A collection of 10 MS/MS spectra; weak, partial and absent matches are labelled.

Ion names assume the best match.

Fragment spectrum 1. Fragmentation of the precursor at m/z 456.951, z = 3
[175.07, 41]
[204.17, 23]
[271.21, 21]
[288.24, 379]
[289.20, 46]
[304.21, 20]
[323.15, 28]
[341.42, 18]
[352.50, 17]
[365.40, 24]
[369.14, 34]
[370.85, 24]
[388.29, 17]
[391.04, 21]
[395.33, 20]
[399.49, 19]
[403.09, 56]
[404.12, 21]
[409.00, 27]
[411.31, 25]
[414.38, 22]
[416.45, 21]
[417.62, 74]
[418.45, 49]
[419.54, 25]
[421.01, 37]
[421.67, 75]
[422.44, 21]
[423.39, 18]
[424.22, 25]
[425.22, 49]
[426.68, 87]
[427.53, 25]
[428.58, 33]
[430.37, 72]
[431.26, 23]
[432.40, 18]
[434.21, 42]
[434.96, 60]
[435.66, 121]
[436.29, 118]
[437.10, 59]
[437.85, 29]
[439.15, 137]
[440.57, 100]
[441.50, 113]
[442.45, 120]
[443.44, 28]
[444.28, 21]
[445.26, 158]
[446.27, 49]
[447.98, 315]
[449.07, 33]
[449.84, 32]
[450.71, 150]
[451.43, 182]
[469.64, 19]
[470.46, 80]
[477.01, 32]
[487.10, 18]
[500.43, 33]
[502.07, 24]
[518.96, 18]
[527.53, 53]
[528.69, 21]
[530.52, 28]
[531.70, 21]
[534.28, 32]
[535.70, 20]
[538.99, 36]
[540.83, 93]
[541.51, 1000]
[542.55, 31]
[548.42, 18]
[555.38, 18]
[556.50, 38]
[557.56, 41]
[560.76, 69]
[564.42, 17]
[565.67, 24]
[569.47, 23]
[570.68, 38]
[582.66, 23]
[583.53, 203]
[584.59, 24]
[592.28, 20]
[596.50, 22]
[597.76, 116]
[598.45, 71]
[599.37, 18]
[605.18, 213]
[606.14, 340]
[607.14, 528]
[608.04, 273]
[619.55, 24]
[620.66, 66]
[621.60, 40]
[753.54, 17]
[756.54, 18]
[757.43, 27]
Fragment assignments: nothing assigned
Interpretation: not identified

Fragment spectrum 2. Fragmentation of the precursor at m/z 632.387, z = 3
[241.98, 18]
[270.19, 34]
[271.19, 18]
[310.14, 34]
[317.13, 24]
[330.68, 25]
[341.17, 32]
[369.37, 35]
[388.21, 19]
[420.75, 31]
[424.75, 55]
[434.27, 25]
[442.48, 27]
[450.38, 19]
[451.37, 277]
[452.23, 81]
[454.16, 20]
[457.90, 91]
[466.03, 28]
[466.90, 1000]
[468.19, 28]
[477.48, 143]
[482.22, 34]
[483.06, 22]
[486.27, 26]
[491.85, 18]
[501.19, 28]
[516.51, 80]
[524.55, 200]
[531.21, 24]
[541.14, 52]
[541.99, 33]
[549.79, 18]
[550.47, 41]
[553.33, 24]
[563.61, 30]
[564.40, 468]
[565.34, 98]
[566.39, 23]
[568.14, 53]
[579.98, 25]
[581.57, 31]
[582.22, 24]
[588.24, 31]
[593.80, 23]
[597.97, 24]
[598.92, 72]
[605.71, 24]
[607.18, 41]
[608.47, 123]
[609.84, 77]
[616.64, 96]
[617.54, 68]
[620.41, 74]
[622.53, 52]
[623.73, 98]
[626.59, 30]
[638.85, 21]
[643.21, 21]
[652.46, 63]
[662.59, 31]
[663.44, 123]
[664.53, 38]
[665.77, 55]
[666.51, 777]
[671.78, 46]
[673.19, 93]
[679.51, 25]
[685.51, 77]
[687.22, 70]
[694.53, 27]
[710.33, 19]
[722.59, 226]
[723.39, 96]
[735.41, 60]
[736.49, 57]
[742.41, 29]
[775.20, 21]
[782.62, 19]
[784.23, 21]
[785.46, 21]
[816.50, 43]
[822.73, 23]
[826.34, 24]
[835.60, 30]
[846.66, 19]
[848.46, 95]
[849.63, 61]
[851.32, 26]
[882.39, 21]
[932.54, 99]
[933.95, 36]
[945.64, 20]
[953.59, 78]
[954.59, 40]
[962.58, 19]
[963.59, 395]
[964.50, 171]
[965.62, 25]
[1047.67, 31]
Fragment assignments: nothing assigned
Interpretation: unknown

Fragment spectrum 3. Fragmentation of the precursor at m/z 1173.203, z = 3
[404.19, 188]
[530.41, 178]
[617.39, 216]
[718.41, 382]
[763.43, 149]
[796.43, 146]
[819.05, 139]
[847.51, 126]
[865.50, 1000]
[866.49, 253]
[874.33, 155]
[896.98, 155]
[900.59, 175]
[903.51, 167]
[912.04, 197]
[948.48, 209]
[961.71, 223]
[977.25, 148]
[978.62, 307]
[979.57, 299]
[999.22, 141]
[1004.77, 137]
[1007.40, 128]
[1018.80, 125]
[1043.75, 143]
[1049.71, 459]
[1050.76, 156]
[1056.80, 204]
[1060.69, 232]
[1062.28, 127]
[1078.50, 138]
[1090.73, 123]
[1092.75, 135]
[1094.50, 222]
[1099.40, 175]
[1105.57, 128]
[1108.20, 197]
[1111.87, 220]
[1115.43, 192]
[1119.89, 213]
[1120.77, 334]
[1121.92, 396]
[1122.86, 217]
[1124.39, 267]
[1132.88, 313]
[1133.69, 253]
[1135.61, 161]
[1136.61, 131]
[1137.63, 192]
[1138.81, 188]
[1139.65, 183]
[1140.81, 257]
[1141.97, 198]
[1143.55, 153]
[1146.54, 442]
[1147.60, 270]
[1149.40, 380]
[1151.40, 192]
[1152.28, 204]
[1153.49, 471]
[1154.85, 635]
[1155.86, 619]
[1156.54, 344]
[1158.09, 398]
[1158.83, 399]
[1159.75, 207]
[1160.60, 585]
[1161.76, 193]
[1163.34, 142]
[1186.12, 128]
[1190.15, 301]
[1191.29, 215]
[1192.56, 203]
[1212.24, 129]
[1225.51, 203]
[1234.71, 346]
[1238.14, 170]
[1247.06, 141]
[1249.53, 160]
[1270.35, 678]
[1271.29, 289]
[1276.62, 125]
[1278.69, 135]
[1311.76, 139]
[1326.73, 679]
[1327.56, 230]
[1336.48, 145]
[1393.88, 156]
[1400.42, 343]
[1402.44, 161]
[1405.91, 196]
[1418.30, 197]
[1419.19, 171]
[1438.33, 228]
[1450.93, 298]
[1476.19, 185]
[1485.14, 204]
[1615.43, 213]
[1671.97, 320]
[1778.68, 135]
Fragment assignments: nothing assigned
Interpretation: none found

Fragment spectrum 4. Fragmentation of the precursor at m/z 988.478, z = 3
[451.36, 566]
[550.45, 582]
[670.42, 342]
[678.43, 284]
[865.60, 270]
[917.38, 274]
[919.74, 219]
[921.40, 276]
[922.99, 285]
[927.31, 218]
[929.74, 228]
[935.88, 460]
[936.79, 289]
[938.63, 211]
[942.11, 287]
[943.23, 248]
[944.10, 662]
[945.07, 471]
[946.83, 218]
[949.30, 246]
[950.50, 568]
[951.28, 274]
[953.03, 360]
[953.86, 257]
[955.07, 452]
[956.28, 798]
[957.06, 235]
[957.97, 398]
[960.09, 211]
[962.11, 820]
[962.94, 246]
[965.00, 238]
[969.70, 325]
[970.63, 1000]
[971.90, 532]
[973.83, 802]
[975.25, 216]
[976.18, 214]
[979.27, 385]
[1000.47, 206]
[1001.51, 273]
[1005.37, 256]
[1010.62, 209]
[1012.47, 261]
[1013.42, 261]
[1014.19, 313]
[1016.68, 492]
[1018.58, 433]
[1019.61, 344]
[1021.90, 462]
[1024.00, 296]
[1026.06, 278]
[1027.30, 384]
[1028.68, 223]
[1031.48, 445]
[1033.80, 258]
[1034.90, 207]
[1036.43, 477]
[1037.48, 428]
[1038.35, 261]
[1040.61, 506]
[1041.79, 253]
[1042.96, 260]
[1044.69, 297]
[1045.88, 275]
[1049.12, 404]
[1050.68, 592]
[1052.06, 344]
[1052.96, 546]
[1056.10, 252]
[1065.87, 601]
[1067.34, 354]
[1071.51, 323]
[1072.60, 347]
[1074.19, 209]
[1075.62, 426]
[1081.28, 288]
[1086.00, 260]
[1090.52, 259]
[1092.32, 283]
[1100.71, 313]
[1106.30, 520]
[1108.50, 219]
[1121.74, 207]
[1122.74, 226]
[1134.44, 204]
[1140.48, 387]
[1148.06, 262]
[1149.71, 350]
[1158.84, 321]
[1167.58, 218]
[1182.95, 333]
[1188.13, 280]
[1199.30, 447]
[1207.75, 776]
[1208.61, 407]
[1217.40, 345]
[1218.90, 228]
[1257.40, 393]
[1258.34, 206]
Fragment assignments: nothing assigned
Interpretation: no reliable match

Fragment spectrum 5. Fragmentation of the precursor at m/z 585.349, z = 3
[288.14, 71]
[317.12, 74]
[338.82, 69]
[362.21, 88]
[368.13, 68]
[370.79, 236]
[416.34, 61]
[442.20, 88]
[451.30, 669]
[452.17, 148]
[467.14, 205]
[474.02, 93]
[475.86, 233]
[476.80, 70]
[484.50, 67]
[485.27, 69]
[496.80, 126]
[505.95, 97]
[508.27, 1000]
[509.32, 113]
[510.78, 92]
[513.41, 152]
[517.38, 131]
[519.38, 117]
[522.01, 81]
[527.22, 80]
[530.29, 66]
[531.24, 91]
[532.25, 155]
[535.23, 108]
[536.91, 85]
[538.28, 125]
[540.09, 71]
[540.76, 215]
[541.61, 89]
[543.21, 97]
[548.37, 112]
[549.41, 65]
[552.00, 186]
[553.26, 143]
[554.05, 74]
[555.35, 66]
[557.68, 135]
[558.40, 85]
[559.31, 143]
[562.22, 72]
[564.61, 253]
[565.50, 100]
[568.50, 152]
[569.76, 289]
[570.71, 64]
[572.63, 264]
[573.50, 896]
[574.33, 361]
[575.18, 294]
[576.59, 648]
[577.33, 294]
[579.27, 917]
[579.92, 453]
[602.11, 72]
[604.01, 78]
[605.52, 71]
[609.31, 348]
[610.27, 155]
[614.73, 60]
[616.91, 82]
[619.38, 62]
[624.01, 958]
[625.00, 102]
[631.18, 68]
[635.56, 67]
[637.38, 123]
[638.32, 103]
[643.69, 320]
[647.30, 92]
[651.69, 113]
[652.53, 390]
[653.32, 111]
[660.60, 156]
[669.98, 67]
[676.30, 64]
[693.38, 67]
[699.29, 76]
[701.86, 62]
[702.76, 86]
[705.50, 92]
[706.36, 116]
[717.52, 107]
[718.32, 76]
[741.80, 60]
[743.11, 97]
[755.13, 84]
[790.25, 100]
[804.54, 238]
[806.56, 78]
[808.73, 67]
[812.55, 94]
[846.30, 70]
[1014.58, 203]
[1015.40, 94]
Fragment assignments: y1 +K[TMTpro] at 451.30; y2 +G at 508.27; y3 +T at 609.31; y4++ +M at 370.79; y6++ +PI at 475.86; b5 at 804.54; b7 +PI at 1014.58; b8++ +M at 573.50; b9++ +T at 624.01; b10++ +G at 652.53; y7++ or a2 at 519.38; prec-H2O+++ at 579.27; y1 M+1 at 452.17; y2 M+1 at 509.32; y3 M+1 at 610.27; b7 M+1 at 1015.40
Interpretation: [TMTpro]-ELGISPIMTGK[TMTpro] [85%]; or anything else [15%]

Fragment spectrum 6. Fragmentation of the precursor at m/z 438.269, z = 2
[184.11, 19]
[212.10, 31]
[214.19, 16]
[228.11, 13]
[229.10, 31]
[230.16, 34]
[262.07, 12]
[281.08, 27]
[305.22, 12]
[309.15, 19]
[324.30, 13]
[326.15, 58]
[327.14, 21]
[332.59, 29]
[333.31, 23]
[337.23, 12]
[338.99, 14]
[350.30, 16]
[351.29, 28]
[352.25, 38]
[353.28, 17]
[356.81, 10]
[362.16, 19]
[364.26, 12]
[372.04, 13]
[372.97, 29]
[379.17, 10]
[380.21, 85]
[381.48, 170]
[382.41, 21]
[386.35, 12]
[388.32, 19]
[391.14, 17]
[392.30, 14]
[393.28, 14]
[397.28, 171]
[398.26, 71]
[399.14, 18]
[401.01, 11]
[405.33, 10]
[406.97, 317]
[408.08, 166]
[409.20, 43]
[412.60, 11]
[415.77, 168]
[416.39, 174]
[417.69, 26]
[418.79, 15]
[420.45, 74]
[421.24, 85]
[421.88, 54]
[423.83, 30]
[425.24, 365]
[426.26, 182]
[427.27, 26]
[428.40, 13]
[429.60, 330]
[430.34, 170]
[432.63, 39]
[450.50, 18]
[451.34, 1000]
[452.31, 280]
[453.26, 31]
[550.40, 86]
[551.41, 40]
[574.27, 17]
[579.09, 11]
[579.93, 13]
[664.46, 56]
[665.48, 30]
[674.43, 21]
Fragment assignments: nothing assigned
Interpretation: unassigned

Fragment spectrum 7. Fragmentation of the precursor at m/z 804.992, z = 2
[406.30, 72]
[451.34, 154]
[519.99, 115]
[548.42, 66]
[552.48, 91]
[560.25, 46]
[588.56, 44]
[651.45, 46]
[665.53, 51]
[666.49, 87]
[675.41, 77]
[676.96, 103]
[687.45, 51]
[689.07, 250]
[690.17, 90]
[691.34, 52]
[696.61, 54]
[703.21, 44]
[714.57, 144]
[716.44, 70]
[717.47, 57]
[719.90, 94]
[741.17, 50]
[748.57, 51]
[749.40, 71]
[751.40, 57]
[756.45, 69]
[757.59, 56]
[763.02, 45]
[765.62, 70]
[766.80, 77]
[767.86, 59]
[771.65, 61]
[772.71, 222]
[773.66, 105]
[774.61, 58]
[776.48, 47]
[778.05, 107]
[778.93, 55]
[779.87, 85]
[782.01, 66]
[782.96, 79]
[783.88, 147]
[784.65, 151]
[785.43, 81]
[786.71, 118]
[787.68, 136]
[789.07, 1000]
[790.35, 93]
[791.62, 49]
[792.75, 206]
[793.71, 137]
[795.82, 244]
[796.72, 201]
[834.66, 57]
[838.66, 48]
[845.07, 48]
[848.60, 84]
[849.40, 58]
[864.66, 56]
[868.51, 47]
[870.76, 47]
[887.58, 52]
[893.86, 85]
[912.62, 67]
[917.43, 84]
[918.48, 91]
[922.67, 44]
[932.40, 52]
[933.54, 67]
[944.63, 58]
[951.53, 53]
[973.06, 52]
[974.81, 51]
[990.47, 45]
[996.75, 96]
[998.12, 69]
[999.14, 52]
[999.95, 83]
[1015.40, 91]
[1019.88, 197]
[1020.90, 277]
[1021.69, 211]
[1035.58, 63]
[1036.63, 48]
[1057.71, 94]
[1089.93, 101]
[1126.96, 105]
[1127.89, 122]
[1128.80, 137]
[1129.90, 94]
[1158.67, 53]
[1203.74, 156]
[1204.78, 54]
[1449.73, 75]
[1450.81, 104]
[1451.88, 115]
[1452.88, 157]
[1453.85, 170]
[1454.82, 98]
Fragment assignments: y1 +K[TMTpro] at 451.34; y2 +T at 552.48; y3 +I at 665.53; y6 +GPV at 918.48; y9 +PTS at 1203.74; b1 +[TMTpro]-T at 406.30; b5 at 748.57; b7 +PV at 944.63; b8 +I at 1057.71; b9 +T at 1158.67; prec-H2O++ at 795.82; y9 M+1 at 1204.78
Interpretation: [TMTpro]-TPTSGPVITK[TMTpro] [80%]; or anything else [20%]

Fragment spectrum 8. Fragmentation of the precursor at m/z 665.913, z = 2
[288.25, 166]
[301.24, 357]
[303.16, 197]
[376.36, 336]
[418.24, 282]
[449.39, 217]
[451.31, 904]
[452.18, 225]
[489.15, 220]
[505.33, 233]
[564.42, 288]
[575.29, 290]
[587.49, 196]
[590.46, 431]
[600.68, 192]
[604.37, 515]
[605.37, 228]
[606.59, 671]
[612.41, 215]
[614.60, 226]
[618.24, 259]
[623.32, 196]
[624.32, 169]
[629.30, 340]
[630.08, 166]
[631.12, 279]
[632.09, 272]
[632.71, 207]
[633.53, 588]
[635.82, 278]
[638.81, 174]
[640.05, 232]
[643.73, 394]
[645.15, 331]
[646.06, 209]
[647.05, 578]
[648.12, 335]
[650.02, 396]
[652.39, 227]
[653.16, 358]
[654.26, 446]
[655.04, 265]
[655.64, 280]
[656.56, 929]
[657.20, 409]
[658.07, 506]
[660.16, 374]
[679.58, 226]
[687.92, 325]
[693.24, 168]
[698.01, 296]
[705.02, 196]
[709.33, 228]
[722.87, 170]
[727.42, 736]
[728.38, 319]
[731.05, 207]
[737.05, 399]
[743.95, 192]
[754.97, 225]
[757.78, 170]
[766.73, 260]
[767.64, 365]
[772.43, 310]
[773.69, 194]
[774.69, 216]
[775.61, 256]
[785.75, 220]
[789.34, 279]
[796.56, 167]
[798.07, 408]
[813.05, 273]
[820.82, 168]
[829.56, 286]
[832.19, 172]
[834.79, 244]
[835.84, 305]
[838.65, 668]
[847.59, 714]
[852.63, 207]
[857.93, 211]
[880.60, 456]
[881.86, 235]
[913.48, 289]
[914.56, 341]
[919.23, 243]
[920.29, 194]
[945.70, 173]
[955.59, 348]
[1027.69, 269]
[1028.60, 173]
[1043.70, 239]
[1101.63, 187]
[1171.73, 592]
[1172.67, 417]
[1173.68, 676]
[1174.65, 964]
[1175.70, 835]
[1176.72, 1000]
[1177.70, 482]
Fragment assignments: nothing assigned
Interpretation: none found

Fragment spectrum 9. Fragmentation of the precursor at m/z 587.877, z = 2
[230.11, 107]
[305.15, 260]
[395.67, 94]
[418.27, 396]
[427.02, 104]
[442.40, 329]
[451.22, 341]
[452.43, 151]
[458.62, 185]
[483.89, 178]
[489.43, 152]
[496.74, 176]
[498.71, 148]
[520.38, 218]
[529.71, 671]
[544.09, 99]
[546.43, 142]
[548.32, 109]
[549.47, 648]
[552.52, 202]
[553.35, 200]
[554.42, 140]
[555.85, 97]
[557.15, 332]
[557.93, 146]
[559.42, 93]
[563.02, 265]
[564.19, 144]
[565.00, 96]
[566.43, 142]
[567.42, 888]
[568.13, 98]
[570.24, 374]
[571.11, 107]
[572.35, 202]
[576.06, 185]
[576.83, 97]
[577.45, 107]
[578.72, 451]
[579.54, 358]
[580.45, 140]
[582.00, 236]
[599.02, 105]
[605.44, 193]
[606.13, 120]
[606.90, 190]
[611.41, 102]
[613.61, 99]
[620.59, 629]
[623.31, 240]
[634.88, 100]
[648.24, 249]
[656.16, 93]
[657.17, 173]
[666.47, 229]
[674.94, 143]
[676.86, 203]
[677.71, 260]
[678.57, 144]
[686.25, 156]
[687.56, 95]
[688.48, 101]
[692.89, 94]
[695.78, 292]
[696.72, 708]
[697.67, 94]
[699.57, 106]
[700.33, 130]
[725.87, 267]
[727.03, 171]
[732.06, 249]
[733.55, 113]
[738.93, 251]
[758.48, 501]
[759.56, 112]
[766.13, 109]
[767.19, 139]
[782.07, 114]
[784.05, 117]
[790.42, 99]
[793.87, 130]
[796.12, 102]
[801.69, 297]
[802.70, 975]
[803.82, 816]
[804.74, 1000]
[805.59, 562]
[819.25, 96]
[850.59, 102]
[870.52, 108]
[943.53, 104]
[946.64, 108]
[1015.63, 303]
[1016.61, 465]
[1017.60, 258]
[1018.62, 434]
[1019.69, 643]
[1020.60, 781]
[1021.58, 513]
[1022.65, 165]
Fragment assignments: nothing assigned
Interpretation: no confident match

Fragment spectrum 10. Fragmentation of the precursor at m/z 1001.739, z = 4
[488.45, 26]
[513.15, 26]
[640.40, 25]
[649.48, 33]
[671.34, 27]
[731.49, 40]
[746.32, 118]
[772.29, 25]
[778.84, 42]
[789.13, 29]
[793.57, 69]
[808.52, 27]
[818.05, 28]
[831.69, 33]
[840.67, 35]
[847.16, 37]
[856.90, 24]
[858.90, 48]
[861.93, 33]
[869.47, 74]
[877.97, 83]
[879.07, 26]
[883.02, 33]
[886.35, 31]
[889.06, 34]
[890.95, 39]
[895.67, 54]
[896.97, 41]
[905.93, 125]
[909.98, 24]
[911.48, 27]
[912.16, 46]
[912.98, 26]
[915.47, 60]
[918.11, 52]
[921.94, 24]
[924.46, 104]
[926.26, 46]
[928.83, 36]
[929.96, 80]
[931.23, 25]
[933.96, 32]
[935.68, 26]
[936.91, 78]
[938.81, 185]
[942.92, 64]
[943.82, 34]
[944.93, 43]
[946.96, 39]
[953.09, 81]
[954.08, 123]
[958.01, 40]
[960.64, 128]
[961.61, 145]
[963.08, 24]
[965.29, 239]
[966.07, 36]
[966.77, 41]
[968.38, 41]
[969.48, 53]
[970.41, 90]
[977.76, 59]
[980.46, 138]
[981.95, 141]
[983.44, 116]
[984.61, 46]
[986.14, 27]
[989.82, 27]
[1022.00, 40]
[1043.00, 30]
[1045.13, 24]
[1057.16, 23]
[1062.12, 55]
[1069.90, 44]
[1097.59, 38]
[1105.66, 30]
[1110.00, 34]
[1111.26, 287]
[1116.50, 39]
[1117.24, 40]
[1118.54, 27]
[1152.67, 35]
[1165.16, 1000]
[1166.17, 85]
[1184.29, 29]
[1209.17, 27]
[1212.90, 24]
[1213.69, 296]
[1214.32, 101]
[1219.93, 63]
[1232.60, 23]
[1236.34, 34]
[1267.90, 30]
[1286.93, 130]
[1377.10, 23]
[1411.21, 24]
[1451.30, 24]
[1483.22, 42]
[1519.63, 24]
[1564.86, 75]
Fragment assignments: nothing assigned
Interpretation: none found

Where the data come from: Organism: Homo sapiens. Experimental condition: strain: HEK293A; material: cells; extract: streptavidin pulldown of biotinylated proteins; multiplexed conditions: Galphaq(Q209L)-TurboID, Galphaq(wild type)-TurboID, TurboID-CaaX control. Digest: trypsin. Acquisition: CID on Orbitrap Fusion. Fragment tolerance: 0.5 m/z.